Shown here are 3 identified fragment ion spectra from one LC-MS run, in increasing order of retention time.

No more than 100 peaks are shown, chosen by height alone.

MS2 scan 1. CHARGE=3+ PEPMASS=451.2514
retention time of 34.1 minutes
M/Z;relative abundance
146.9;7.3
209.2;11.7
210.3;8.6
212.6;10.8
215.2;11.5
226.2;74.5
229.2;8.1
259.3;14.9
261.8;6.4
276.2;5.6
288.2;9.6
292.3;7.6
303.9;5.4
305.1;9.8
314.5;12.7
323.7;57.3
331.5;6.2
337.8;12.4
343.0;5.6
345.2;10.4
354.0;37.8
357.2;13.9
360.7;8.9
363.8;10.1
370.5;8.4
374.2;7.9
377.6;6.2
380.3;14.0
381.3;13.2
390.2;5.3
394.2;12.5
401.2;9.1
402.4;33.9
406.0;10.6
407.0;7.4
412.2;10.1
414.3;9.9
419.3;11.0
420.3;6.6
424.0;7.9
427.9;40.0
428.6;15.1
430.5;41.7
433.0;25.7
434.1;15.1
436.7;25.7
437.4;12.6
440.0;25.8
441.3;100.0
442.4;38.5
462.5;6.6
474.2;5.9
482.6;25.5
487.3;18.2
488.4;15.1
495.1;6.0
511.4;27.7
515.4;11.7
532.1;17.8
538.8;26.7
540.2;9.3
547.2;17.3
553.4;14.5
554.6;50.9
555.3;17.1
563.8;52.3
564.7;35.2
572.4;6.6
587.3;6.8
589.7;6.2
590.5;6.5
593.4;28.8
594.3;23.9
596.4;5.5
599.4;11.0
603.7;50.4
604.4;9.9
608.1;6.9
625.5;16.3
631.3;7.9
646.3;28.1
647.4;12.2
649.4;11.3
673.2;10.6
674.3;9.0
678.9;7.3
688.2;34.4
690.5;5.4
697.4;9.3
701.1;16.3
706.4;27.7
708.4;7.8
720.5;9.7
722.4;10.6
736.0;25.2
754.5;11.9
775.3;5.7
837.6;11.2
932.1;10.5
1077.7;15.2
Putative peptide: KPPPPELDM[+15.9949]AIK
Confidence: 98%
Other candidates: none found
Modifications: oxidation on M9 | Taxon: Homo sapiens | Order not shown by the fragments: K1-P2, D8-M9
Peak annotations: 209.2 b2-NH3, 226.2 b2, 259.3 b5++, 323.7 b6++, 354.0 y6++, 380.3 b7++, 402.4 b4-H2O, 511.4 b9++, 515.4 y9++, 547.2 b10++, 563.8 y10++, 593.4 y5, 603.7 b11++, 646.3 b6, 647.4 b6 M+1, 706.4 y6

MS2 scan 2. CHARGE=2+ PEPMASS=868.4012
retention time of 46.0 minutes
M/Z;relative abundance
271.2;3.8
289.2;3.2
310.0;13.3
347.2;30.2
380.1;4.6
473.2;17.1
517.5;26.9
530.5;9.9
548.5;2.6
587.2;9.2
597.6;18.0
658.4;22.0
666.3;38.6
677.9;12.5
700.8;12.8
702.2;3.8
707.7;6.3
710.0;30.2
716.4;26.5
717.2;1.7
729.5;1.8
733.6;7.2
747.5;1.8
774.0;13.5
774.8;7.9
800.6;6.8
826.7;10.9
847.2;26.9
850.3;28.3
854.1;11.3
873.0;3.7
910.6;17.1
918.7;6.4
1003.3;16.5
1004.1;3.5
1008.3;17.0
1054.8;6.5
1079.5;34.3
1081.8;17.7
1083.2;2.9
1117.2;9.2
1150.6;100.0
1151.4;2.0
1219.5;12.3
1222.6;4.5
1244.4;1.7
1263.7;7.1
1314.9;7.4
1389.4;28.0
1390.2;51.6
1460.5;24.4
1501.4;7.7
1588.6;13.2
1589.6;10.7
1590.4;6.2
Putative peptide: [+42.0106]-M[+15.9949]DPALAAQM[+15.9949]SEAVAEK
Confidence: 99%
Other candidates: none found
Modifications: acetylation on the N-terminus, oxidation on M1 and oxidation on M9 | Taxon: Homo sapiens | Order not shown by the fragments: D2-A4, Q8-M9, S10-E11, A12-V13, E15-K16
Peak annotations: 347.2 y3, 473.2 b4, 517.5 y5, 716.4 y14++ or y7-NH3, 733.6 y7, 774.0 y15++, 1003.3 b9, 1004.1 b9 M+1, 1008.3 y9, 1079.5 y10, 1150.6 y11, 1151.4 y11 M+1, 1219.5 b11, 1263.7 y12, 1389.4 b13, 1460.5 b14

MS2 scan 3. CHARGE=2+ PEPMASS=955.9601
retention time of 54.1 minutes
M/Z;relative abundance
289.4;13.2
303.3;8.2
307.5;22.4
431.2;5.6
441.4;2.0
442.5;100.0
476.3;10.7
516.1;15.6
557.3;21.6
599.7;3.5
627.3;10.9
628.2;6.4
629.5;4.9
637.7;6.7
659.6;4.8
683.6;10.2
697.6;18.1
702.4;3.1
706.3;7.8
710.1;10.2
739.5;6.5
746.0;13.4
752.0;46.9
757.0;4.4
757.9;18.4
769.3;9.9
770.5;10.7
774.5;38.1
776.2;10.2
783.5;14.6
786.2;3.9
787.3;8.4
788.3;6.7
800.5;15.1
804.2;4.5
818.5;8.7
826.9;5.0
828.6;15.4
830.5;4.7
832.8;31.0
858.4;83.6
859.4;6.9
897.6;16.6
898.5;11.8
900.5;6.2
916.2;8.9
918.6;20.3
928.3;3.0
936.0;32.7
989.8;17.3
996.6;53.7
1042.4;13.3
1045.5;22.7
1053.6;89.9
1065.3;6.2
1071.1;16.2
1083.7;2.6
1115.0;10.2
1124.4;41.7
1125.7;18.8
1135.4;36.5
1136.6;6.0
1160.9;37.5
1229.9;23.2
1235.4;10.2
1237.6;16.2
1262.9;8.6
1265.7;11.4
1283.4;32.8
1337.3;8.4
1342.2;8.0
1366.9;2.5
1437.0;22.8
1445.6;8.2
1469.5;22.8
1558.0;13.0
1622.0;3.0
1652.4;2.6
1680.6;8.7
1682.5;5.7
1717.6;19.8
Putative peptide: DC[+71.0371]GGAAQLAGPAAEADPLGR
Confidence: 90%
Other candidates: none found
Taxon: Homo sapiens
Peak annotations: 442.5 y4, 557.3 y5, 683.6 y14++, 710.1 y15-H2O++, 739.5 y7-H2O, 769.3 b8-H2O, 787.3 b8, 828.6 y8, 830.5 a9, 858.4 b9, 859.4 b9 M+1, 996.6 y10, 1053.6 y11, 1065.3 b12-H2O, 1083.7 b12, 1124.4 y12, 1237.6 y13, 1283.4 b14, 1469.5 b16, 1622.0 y18

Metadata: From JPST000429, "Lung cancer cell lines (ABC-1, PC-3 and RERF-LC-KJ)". The biological material was derived from Homo sapiens. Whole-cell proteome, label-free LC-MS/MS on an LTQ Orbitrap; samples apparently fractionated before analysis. Conditions of this sample: strain: RERF-LC-KJ; material: cells; health: lung adenocarcinoma. The sample was digested using trypsin. Instrument: LTQ Orbitrap, CID. Expect fragment mass errors of up to 0.5 m/z.